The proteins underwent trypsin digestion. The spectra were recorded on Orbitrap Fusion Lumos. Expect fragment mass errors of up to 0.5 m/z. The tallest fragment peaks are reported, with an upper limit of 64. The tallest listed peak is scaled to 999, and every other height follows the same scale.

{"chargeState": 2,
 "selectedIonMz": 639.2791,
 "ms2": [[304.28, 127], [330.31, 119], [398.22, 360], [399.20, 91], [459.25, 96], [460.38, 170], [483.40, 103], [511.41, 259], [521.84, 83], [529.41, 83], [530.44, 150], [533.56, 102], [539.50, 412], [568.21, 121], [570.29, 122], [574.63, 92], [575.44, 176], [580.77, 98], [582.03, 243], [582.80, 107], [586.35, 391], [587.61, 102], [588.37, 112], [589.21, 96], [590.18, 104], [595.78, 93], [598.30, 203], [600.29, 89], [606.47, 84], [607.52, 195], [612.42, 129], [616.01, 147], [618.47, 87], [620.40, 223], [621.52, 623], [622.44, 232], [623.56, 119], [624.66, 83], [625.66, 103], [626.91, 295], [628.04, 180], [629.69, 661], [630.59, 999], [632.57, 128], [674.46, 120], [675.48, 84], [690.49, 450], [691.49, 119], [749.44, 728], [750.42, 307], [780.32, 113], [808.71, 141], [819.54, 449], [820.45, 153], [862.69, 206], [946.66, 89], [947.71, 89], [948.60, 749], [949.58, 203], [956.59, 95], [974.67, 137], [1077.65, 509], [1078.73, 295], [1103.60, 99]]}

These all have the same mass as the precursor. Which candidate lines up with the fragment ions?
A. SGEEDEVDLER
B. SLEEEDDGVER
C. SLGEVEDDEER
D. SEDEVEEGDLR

Answer: B

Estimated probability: 0.99
Annotation: 630.59 = p-H2O++ | 948.60 = y8 | 1077.65 = y9 | 690.49 = y6 | 819.54 = y7 | 539.50 = y9++ | 1078.73 = y9 isotope | 949.58 = y8 isotope | 575.44 = y5 | 460.38 = y4 | 820.45 = y7 isotope | 974.67 = b9 | 304.28 = y2 | 330.31 = b3 | 691.49 = y6 isotope | 588.37 = b5 | 1103.60 = b10 | 459.25 = b4 | 956.59 = b9-H2O